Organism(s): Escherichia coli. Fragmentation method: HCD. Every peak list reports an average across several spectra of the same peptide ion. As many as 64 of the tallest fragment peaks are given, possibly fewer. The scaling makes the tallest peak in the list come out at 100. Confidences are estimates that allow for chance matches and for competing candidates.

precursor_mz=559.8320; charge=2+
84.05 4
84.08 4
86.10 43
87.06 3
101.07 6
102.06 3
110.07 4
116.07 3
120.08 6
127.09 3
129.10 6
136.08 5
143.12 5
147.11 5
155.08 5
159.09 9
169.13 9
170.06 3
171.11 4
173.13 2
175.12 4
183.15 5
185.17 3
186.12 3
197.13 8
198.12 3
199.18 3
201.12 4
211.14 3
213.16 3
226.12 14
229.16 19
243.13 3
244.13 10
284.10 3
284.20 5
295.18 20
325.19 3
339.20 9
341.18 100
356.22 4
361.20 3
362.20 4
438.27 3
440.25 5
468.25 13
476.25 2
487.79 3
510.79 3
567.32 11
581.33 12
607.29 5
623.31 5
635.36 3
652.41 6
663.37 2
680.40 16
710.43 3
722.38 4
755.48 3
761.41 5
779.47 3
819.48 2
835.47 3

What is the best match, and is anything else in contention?
GILIVFTGNGK, highly likely or GIIIVFTGNGK, less likely

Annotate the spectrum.
84.08 K-NH3 immonium
86.10 L/I immonium
87.06 N immonium
120.08 F immonium
129.10 y1-H2O+
143.12 a2+
147.11 y1+
171.11 b2+
186.12 y2-H2O+
284.20 b3+
476.25 y5+
623.31 y6+
722.38 y7+
835.47 y8+

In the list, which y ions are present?
y1, y5, y6, y7 and y8.

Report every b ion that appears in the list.
b2 and b3.

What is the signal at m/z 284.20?
m/z 284.20, ion b3+, the first 3 residues (GIL), charge 1+.